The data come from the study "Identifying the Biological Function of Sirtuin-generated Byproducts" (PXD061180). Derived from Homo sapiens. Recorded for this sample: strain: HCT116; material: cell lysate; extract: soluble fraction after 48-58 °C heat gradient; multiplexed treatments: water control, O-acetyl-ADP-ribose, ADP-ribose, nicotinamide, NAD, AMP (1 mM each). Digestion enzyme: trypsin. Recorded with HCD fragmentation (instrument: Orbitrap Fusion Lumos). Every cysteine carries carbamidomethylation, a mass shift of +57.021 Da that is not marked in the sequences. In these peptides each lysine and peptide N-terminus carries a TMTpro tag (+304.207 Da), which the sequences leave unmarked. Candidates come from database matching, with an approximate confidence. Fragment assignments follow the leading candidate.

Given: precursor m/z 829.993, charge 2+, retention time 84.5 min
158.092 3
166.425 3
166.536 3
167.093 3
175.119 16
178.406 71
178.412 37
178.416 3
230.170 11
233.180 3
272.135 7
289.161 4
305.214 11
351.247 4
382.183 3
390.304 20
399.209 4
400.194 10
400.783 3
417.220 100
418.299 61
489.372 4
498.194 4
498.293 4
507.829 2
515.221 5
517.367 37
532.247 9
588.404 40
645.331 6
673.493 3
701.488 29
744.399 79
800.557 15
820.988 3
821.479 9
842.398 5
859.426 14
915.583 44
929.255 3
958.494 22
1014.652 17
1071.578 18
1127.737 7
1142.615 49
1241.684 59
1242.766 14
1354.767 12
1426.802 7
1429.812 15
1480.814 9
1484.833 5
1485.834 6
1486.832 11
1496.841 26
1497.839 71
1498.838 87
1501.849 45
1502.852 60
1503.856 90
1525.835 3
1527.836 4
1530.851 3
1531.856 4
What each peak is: [(175.119, "y1+ +R"), (289.161, "y2+ +N"), (417.220, "y3+ +Q"), (532.247, "y4+ +D"), (645.331, "y5+ +I"), (744.399, "y6+ +V"), (859.426, "y7+ +D"), (958.494, "y8+ +V"), (1071.578, "y9+ +I"), (1142.615, "y10+ +A"), (1241.684, "y11+ +V"), (418.299, "b1+ +L"), (517.367, "b2+ +V"), (588.404, "b3+ +A"), (701.488, "b4+ +I"), (800.557, "b5+ +V"), (915.583, "b6+ +D"), (1014.652, "b7+ +V"), (1127.737, "b8+ +I"), (1242.766, "b9+ +D"), (158.092, "y1-NH3+"), (272.135, "y2-NH3+"), (399.209, "y3-H2O+"), (400.194, "y3-NH3+"), (515.221, "y4-NH3+"), (842.398, "y7-NH3+"), (390.304, "a1+"), (489.372, "a2+"), (673.493, "a4+"), (820.988, "parent-H2O++"), (821.479, "parent-NH3++"), (305.214, "whole tag")]
Peptide call: LVAIVDVIDQNR (99%)
Calculated monoisotopic mass: 1657.9688 Da
Explained intensity: 54%
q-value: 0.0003
Protein match: Large ribosomal subunit protein eL14 (RPL14, P50914)
Protein positions: 24-35
Species: Homo sapiens
Order not fixed by the main ion series: none